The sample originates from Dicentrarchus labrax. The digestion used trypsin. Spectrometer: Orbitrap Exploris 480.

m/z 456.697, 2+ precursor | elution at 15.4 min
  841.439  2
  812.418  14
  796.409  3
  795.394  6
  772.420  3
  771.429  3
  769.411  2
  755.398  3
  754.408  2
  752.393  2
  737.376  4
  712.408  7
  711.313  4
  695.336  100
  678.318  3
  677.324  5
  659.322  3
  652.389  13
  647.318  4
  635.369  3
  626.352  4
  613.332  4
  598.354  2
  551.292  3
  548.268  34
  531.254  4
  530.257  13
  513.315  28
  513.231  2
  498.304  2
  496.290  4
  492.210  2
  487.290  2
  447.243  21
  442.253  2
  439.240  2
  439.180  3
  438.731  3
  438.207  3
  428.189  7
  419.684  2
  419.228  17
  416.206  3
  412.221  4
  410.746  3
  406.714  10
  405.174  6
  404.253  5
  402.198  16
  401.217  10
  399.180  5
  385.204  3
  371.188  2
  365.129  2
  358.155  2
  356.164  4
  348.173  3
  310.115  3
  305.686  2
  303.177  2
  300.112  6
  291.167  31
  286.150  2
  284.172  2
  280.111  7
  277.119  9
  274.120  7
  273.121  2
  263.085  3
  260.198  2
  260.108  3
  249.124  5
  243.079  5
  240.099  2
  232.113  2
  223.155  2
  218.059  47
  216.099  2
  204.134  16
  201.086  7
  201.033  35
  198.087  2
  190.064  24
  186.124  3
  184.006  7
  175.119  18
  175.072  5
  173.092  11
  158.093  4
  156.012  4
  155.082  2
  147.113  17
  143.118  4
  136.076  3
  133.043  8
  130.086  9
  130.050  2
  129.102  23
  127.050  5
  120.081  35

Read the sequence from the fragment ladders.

The neutral mass calculated from the precursor m/z 456.697 and charge 2+ is 911.379 Da.

From a start of water plus a proton (19.018), the y ions read from the C-terminal end:
y1 147.113: +128.095 = K
y2 204.134: +57.021 = G
y3 291.167: +87.033 = S
y4 419.228: +128.061 = Q
y5 548.268: +129.040 = E
y6 695.336: +147.068 = F
End of the y ladder to MH+: 217.05 = a gap that could be C(+57.02) + G

b series from the N-terminal end, starting value H+ (1.007):
b2 218.059: +217.052 = a gap that could be C(+57.02) + G
b3 365.129: +147.070 = F

Result: [gap 217.052]FEQSGK, incomplete where a mass is shown.

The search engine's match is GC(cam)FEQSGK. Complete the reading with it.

217.052: GC(cam), 217.052 by calculation
Whole peptide: calculated 911.381 Da, measured 911.379.

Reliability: 0.99
Assigned peaks: 695.34 (y6); 218.06 (b2); 120.08 (Imm-F); 548.27 (y5); 291.17 (y3); 190.06 (a2); 129.10 (y1-H2O); 147.11 (y1); 419.23 (y4); 402.20 (y4-NH3); 204.13 (y2); 530.26 (y5-H2O); 401.22 (y4-H2O); 130.09 (y1-NH3); 277.12 (internal-FE); 133.04 (Imm-C(cam)); 428.19 (y7++); 405.17 (internal-FEQ); 249.12 (internal-FE-CO); 677.32 (y6-H2O); 348.17 (y6++); 186.12 (y2-H2O); 216.10 (internal-QS); 198.09 (internal-QS-H2O); 492.21 (internal-FEQS); 365.13 (b3); 273.12 (internal-QSG)